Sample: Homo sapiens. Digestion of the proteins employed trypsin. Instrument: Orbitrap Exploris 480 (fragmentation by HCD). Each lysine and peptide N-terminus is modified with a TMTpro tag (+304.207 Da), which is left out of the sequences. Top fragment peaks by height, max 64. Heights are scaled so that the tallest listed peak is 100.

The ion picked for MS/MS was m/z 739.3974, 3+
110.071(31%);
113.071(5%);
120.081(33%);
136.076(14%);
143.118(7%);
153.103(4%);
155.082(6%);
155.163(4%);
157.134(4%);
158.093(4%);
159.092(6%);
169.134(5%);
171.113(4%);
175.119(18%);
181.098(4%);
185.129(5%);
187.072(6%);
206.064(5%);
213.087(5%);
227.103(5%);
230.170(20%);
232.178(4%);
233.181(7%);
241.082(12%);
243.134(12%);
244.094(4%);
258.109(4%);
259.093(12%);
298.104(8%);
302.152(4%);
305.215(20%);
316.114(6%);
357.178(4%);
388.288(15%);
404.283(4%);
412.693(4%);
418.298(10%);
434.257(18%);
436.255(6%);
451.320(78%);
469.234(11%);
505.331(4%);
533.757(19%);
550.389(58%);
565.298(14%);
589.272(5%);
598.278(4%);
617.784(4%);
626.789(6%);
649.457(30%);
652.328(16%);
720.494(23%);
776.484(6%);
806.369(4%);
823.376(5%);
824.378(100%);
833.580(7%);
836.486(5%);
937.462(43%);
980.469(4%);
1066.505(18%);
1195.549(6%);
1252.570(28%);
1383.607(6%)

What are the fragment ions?
451.320 [y1 +K] | 550.389 [y2 +V] | 649.457 [y3 +V] | 720.494 [y4 +A] | 833.580 [y5 +L] | 434.257 [b1 +E] | 565.298 [b2 +M] | 652.328 [b3 +S] | 824.378 [b5 +GD] | 937.462 [b6 +L] | 1066.505 [b7 +E] | 1195.549 [b8 +E] | 1252.570 [b9 +G] | 1383.607 [b10 +M] | 806.369 [b5-18] | 143.118 [internal AV-28] | 157.134 [internal LA-28] | 171.113 [internal AV] | 185.129 [internal LA] | 187.072 [internal EG] | 241.082 [internal EE-18] | 243.134 [internal LE] | 259.093 [internal EE] | 298.104 [internal EEG-18] | 302.152 [internal GML] | 316.114 [internal EEG] | 305.215 [whole tag]

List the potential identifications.
EMSGDLEEGMLAVVK
Reliability: 99%
Alternatives: none in contention